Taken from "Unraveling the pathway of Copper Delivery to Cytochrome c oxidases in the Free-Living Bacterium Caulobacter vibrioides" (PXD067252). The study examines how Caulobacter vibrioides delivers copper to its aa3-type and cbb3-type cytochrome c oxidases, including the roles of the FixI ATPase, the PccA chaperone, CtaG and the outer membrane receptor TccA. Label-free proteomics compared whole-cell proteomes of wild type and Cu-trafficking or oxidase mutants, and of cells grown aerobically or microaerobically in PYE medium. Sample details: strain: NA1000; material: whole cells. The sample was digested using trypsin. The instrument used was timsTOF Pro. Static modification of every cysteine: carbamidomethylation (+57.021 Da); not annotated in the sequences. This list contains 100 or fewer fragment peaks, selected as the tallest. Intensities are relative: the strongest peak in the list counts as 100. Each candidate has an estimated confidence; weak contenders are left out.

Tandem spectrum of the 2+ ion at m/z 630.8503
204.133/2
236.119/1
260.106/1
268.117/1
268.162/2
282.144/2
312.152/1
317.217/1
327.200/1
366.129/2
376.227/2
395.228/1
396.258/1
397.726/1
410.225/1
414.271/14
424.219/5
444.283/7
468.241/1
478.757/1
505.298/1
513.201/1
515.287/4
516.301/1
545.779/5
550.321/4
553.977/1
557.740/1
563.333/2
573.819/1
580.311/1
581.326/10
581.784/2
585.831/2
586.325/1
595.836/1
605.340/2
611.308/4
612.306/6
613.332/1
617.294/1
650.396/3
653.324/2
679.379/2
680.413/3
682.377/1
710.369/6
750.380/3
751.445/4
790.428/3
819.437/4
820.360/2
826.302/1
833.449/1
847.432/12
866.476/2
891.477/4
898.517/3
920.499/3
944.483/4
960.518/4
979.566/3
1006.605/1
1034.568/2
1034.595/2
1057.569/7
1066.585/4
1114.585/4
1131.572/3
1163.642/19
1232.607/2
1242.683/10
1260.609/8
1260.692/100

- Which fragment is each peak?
  204.133 y2 +GK
317.217 y3 +L
414.271 y4 +P
650.396 y6 +VH
866.476 y8 +TD
979.566 y9 +L
1066.585 y10 +S
1163.642 y11 +P
282.144 b3 +PPS
395.228 b4 +L
611.308 b6 +TD
710.369 b7 +V
847.432 b8 +H
424.219 b8++
944.483 b9 +P
1057.569 b10 +L
1114.585 b11 +G
396.258 y4-H2O
573.819 y11-NH3++
682.377 a7
819.437 a8
1260.692 parent

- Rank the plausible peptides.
  PPSLTDVHPLGK (confidence 0.99)

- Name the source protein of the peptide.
  glutathione transferase (CCNA_03185, A0A0H3CBN5), residues 41 to 52.

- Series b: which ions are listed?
  b3, b4, b6, b7, b8, b9, b10 and b11.

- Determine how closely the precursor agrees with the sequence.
  Taking 630.8510 as the calculated m/z, the error equals -1.1 ppm.